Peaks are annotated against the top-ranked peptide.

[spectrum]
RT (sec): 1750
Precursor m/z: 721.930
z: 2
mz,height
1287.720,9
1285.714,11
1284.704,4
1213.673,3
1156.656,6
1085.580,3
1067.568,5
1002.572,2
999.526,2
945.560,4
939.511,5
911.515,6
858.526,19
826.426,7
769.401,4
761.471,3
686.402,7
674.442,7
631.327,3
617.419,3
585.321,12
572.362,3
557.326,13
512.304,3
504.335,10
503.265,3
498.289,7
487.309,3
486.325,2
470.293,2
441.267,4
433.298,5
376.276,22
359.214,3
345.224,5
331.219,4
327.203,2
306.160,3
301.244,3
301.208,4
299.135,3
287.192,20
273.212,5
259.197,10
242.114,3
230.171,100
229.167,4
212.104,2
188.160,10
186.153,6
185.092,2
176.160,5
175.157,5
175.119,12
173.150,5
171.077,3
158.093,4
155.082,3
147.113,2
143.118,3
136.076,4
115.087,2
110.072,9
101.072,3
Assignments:
y1 376.276
y2 504.335
y3 617.419
y4 674.442
y5 761.471
y6 858.526
y7 945.560
y8 1002.572
y10 1156.656
b1 287.192
b3 441.267
b4 498.289
b5 585.321
b7 769.401
b8 826.426
b9 939.511
b10 1067.568
y2-H2O 486.325
y2-NH3 487.309
a1 259.197
a4 470.293
a5 557.326
a9 911.515
int(PGG) 212.104
int(GSP) 242.114
int(PGGS) 299.135
imm Q 101.072
tag ion 230.171
Call: [TMT6plex]-GPGGSPSGLQK[TMT6plex]
Estimated probability: 0.90
Modifications: a TMT 6/10/11-plex tag on the N-terminus and a TMT 6/10/11-plex tag on K11
Elemental formula: C57[13C]8H109N15[15N]2O19
Theoretical neutral mass: 1441.8295 Da
Share of listed intensity explained: 64%
Backbone bonds with an ion: 9 of 10
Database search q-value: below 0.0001
Protein match: Protein phosphatase 1 regulatory subunit 14A (Ppp1r14a, Q91VC7)
Species: Mus musculus
Measured neutral mass: 1441.845 Da
Order taken from the database: P2-G3

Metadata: The sample was taken from Mus musculus. Experimental condition: material: skeletal muscle. The proteins were cleaved with trypsin. Run on Q Exactive HF.